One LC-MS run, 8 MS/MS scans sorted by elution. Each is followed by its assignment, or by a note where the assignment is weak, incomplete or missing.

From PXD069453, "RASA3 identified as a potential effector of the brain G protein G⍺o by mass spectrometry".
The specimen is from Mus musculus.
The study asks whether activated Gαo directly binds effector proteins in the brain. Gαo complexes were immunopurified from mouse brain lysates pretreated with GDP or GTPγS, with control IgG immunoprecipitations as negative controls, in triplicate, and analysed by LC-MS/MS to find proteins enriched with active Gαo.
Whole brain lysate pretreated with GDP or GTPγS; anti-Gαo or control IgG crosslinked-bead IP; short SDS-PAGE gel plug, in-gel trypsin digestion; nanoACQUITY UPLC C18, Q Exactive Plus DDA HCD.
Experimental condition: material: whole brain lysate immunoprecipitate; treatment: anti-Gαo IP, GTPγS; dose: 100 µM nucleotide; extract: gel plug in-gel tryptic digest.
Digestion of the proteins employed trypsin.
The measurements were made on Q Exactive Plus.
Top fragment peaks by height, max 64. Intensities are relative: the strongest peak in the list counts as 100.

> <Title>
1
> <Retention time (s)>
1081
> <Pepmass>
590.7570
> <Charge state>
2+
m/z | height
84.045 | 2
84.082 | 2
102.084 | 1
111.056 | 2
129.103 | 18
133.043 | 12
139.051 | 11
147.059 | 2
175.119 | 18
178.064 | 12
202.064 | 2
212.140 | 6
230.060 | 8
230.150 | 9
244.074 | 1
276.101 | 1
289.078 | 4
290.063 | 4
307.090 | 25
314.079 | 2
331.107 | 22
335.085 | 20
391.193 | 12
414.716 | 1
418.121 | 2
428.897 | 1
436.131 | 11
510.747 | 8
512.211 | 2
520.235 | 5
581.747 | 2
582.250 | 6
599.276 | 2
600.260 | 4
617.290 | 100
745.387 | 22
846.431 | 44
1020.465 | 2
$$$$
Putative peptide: C[Carbamidomethyl]C[Propionamide]TKPESER
Match confidence: 90%
PTMs: carbamidomethylation on C1 and propionamide on C2 | Elemental formula: C45H77N15O18S2 | Intensity explained: 78% | Backbone bonds with an ion: 7 of 8 | Order taken from the database: S7-E8
Labelled peaks:
ion	m/z
y1	175.119
y3	391.193
y4	520.235
y5	617.290
y6	745.387
y7	846.431
y8	1020.465
y8++	510.747
b2	335.085
b3	436.131
y5-H2O	599.276
y5-NH3	600.260
y7-H2O++	414.716
b3-H2O	418.121
a1	133.043
a2	307.090
precursor-H2O++	581.747
precursor-NH3++	582.250
internal TK-H2O	212.140
internal TK	230.150
internal C[Propionamide]T	276.101
Imm-E-H2O	84.045
Imm-K-NH3	84.082

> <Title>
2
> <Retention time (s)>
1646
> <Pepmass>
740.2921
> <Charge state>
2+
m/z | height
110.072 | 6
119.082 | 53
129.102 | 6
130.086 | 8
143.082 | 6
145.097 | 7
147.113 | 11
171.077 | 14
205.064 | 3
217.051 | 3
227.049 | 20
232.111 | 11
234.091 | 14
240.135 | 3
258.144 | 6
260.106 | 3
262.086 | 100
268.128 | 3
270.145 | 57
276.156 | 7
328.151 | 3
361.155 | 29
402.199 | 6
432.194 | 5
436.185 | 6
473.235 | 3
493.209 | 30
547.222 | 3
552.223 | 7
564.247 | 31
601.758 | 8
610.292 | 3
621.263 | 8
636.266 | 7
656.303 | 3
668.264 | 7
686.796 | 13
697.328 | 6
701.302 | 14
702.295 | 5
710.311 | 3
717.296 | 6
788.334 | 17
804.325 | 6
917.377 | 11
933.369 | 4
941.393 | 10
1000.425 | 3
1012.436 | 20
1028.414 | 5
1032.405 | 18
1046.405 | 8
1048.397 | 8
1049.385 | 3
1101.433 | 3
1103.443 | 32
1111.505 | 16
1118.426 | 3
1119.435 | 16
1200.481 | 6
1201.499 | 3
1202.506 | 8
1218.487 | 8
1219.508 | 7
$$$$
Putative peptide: TC[Carbamidomethyl]VADESH[Oxidation]AGC[Carbamidomethyl]EK
Match confidence: 55%
Runners-up: other [45%]
Labelled peaks:
ion	m/z
y1	147.113
y2	276.156
y3	436.185
y4	493.209
y5	564.247
y6	717.296
y7	804.325
y8	933.369
y9	1048.397
y10	1119.435
y11	1218.487
b2	262.086
b3	361.155
b4	432.194
b5	547.222
y1-H2O	129.102
y1-NH3	130.086
y2-H2O	258.144
y10-H2O	1101.433
y11-H2O	1200.481
y11-NH3	1201.499
a2	234.091
internal C[Carbamidomethyl]V-CO	232.111
internal C[Carbamidomethyl]V	260.106
Imm-H	110.072

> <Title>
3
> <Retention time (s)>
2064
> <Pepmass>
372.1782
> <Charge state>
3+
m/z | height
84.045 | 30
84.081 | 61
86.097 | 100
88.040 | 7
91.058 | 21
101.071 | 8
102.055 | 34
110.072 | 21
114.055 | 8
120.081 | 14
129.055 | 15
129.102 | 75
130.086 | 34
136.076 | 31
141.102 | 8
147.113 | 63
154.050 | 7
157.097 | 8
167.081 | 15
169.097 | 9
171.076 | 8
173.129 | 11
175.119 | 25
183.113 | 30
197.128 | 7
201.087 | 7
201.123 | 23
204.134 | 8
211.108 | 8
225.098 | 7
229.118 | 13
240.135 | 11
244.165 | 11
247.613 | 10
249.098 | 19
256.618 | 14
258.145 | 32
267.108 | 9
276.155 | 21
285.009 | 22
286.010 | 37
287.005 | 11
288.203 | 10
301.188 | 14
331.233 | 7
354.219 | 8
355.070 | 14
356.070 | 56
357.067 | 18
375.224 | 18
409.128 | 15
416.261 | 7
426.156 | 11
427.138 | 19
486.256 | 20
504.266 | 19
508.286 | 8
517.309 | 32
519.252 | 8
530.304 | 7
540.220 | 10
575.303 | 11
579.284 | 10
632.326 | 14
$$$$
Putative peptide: [Acetyl]-SHC[Carbamidomethyl]IAEVEK
Match confidence: 90%
PTMs: acetylation on the N-terminus and carbamidomethylation on C3 | Elemental formula: C46H75N13O17S | Intensity explained: 49% | Backbone bonds with an ion: 7 of 8 | Order taken from the database: S1-H2
Labelled peaks:
ion	m/z
y1	147.113
y2	276.155
y3	375.224
y4	504.266
y5	575.303
b2	267.108
b3	427.138
b4	540.220
y1-H2O	129.102
y1-NH3	130.086
y2-H2O	258.145
y4-H2O	486.256
b2-H2O	249.098
b3-H2O	409.128
a1	102.055
Imm-E-H2O	84.045
Imm-K-NH3	84.081
Imm-L/I	86.097
Imm-H	110.072

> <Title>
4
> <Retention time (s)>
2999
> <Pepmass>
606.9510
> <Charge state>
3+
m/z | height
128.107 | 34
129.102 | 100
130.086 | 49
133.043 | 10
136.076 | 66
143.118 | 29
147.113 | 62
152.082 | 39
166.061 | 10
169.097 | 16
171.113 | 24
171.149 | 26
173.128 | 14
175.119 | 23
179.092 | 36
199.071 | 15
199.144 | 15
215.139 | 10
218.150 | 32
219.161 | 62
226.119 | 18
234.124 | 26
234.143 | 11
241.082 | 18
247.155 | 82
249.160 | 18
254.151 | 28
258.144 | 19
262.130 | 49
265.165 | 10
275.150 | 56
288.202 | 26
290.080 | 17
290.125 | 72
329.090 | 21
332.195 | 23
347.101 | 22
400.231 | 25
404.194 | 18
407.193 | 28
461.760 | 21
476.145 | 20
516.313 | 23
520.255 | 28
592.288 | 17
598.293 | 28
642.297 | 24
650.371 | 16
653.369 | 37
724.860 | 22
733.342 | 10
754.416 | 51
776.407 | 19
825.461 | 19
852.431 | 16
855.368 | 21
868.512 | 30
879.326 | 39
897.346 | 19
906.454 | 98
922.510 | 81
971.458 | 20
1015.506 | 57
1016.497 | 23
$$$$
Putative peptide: [Acetyl]-IHEGC[Carbamidomethyl]EEPATHNALAK
Match confidence: 35%
Runners-up: other [65%]
Labelled peaks:
ion	m/z
y1	147.113
y2	218.150
y5	516.313
y6	653.369
y7	754.416
y8	825.461
y9	922.510
y9++	461.760
b7	897.346
y1-H2O	129.102
y1-NH3	130.086
b2-H2O	275.150
b3-H2O	404.194
b7-H2O	879.326
a1	128.107
a2	265.165
internal EGC[Carbamidomethyl]-H2O	329.090
internal EGC[Carbamidomethyl]	347.101
internal EGC[Carbamidomethyl]E	476.145
internal PATHNA	592.288
Imm-C(cam)	133.043

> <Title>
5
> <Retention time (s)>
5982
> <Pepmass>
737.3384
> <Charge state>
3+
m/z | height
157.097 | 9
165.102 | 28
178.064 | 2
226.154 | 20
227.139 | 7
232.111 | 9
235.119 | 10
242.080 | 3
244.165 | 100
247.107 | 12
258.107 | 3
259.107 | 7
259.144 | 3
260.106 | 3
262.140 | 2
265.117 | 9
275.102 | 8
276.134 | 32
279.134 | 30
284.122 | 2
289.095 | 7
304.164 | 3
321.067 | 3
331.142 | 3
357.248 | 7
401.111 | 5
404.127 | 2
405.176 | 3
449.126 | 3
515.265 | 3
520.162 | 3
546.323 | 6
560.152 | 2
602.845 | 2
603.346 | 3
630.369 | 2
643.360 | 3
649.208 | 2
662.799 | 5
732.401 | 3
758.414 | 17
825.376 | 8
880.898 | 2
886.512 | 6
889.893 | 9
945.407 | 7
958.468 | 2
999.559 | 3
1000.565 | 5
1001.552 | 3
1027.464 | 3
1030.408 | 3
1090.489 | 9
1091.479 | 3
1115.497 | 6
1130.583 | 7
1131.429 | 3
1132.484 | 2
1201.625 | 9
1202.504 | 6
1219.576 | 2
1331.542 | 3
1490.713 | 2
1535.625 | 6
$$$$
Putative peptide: GVFQEC[Carbamidomethyl]C[Carbamidomethyl]QAEDKGAC[Carbamidomethyl]LLPK
Match confidence: 99%
PTMs: carbamidomethylation on C6, carbamidomethylation on C7 and carbamidomethylation on C15 | Elemental formula: C92H148N26O31S3 | Intensity explained: 55% | Backbone bonds with an ion: 12 of 18 | Order taken from the database: G1-V2, C6-Q8, G13-A14, C15-L16, P18-K19
Labelled peaks:
ion	m/z
y2	244.165
y3	357.248
y5	630.369
y7	758.414
y8	886.512
y9	1001.552
y10	1130.583
y11	1201.625
y14++	825.376
y15++	889.893
y17++	1027.464
b2	157.097
b3	304.164
y2-H2O	226.154
y2-NH3	227.139
y15-H2O++	880.898
y16-NH3++	945.407
internal QE	258.107
internal FQ	276.134
internal C[Carbamidomethyl]Q	289.095
internal C[Carbamidomethyl]C[Carbamidomethyl]	321.067
internal FQE	405.176
internal C[Carbamidomethyl]C[Carbamidomethyl]Q	449.126
internal C[Carbamidomethyl]C[Carbamidomethyl]QA	520.162

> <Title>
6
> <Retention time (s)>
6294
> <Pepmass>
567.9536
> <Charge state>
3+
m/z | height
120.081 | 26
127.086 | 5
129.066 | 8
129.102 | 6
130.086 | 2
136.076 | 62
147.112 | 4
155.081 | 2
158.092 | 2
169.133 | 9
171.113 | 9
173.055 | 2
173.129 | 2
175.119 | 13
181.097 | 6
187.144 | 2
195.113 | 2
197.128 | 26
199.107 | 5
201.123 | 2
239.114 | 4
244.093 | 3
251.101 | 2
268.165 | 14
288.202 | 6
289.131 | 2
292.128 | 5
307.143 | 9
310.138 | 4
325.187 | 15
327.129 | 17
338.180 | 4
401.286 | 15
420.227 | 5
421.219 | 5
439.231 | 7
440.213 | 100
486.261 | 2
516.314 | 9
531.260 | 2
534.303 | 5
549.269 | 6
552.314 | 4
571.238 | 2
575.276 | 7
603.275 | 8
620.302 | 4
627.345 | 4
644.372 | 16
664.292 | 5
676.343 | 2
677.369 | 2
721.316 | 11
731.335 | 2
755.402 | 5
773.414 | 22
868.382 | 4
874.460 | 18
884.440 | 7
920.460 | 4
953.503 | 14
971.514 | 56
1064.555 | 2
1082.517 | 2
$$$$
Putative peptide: [Delta:H(2)C(2)]-IGAGDYQPTEQDILR
Match confidence: 90%
PTMs: an acetaldehyde adduct on the N-terminus | Intensity explained: 72% | Backbone bonds with an ion: 13 of 14 | Order taken from the database: I1-G2
Labelled peaks:
ion	m/z
y1	175.119
y2	288.202
y3	401.286
y4	516.314
y5	644.372
y6	773.414
y7	874.460
y8	971.514
y8++	486.261
b2	197.128
b3	268.165
b4	325.187
b5	440.213
b6	603.275
b7	731.335
y1-NH3	158.092
y5-NH3	627.345
y6-H2O	755.402
y8-H2O	953.503
a2	169.133
internal GA	129.066
internal PT-CO	171.113
internal GD	173.055
internal PT-H2O	181.097
internal PT	199.107
internal QD	244.093
internal YQ	292.128
internal PTEQD	571.238
Imm-Y	136.076

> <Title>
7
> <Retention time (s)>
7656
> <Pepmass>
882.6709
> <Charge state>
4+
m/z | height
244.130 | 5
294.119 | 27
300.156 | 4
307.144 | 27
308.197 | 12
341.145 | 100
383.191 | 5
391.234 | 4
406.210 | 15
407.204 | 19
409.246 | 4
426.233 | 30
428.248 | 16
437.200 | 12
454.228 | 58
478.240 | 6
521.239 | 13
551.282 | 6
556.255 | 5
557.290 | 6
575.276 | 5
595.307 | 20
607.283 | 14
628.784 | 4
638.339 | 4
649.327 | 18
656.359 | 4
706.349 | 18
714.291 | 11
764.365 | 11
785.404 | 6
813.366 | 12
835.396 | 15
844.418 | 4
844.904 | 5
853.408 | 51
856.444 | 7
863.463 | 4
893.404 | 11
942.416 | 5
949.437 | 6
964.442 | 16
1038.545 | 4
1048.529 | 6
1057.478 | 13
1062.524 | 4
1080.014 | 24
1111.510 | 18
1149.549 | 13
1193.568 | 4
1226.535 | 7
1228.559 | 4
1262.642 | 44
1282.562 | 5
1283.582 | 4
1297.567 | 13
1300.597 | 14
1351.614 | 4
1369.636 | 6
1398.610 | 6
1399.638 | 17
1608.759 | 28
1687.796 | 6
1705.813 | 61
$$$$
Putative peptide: SH[Oxidation]C[Carbamidomethyl]IAEVEKDAIPENLPPLTADFAEDKDVC[Carbamidomethyl]K
Match confidence: 70%
Runners-up: other [30%]
Labelled peaks:
ion	m/z
y2	307.144
y3	406.210
y4	521.239
y5	649.327
y6	764.365
y7	893.404
y8	964.442
y9	1111.510
y9++	556.255
y10	1226.535
y11	1297.567
y12	1398.610
y14	1608.759
y15	1705.813
y15++	853.408
y19++	1080.014
b6	714.291
b7	813.366
b8	942.416
b11++	628.784
b12	1369.636
y15-H2O	1687.796
y15-H2O++	844.418
y15-NH3++	844.904
b12-H2O	1351.614
internal KD	244.130
internal AEV	300.156
internal LPP	308.197
internal PEN	341.145
internal PPLT	409.246
internal KDAI	428.248
internal IPEN	454.228
internal PENLP	551.282
internal PPLTAD	595.307

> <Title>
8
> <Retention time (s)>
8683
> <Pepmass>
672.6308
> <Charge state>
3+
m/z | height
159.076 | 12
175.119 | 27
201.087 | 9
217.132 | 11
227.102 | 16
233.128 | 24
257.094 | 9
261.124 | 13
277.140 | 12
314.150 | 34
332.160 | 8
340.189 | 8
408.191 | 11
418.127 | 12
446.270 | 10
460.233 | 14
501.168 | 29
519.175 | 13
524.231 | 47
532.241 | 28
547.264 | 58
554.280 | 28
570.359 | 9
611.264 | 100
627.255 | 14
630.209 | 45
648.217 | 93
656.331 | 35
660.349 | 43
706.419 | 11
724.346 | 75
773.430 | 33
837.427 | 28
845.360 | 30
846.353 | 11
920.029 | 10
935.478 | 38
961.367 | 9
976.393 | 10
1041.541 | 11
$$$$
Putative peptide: [Acetyl]-MEDTEPFSAELLSAMM[Oxidation]R
Match confidence: 50%
Runners-up: [Acetyl]-MEDTEPFSAELLSAM[Oxidation]MR [40%]
The peaks do not settle the modification site.
Labelled peaks (best match):
ion	m/z
y1	175.119
y3++	227.102
y4	524.231
y5	611.264
y6	724.346
y7	837.427
b3	418.127
b4	519.175
b5	648.217
y4-CH4SO	460.233
y5-CH4SO	547.264
y6-CH4SO	660.349
y7-CH4SO	773.430
b4-H2O	501.168
b5-H2O	630.209
b8-H2O	961.367
internal SA	159.076
internal AE	201.087
internal PFS-H2O	314.150
internal PFS	332.160
internal PFSAE	532.241